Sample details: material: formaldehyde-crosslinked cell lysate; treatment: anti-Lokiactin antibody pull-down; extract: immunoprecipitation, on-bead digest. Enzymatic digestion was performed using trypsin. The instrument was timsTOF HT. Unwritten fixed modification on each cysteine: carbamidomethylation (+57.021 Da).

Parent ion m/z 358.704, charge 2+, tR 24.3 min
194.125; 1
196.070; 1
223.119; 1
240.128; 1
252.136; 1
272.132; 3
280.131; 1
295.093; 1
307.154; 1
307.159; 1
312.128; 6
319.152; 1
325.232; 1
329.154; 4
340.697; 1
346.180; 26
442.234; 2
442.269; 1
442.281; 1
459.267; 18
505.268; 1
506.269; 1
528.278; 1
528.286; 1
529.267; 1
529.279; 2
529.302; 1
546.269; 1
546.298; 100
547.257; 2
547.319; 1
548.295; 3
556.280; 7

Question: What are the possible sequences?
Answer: GLSLGNR [0.95]

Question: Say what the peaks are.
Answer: y2-NH3 (272.132), y3-NH3 (329.154), y3 (346.180), y4-NH3 (442.234), y4 (459.267), y5-H2O (528.286), y5-NH3 (529.267), y5 (546.298)

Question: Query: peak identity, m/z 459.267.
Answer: That peak, m/z 459.267, is y4: the last 4 residues (LGNR), charge 1+.

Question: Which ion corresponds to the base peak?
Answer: The ion y5 accounts for m/z 546.298: the last 5 residues (SLGNR), charge 1+.